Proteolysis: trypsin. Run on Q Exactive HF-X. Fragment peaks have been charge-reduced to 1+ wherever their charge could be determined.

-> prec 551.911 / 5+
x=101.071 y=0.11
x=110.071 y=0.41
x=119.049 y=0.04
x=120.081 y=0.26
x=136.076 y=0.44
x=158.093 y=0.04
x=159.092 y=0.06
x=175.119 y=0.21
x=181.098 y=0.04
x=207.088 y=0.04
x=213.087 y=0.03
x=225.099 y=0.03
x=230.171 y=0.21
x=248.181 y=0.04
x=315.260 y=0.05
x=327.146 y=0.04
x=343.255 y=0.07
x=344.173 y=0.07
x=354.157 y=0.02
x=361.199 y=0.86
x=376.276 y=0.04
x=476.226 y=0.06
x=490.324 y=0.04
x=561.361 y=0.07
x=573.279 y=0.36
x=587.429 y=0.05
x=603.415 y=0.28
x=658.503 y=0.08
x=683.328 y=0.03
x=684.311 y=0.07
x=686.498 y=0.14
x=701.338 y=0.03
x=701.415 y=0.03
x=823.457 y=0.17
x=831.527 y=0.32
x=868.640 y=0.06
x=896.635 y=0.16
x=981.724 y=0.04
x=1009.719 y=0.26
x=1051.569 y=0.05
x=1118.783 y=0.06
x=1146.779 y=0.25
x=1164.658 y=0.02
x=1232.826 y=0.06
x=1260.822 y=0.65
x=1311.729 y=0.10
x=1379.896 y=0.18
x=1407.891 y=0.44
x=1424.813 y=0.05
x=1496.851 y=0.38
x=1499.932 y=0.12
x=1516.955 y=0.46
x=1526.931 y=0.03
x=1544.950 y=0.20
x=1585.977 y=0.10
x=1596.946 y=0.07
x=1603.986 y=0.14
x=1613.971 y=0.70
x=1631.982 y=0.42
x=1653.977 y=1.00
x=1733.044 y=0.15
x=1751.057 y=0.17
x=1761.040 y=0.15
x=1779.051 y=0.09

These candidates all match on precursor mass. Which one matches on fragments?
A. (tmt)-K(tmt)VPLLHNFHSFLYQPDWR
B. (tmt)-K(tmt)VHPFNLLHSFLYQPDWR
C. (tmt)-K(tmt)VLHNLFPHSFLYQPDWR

A
Matched b and y ions: 15 for A, 11 for B and 11 for C.

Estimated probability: 0.99
What each peak is:
m/z 175.119: y1
m/z 361.199: y2
m/z 476.226: y3
m/z 573.279: y4
m/z 701.338: y5
m/z 587.429: b1
m/z 686.498: b2
m/z 896.635: b4
m/z 1009.719: b5
m/z 1146.779: b6
m/z 1260.822: b7
m/z 1407.891: b8
m/z 1544.950: b9
m/z 1631.982: b10
m/z 1779.051: b11
m/z 158.093: y1-NH3
m/z 344.173: y2-NH3
m/z 683.328: y5-H2O
m/z 684.311: y5-NH3
m/z 1526.931: b9-H2O
m/z 1613.971: b10-H2O
m/z 1761.040: b11-H2O
m/z 658.503: a2
m/z 868.640: a4
m/z 981.724: a5
m/z 1118.783: a6
m/z 1232.826: a7
m/z 1379.896: a8
m/z 1516.955: a9
m/z 1603.986: a10
m/z 1751.057: a11
m/z 207.088: HS-H2O internal
m/z 213.087: PD internal
m/z 225.099: HS internal
m/z 101.071: Q immonium
m/z 110.071: H immonium
m/z 120.081: F immonium
m/z 136.076: Y immonium
m/z 159.092: W immonium
m/z 230.171: cleaved tag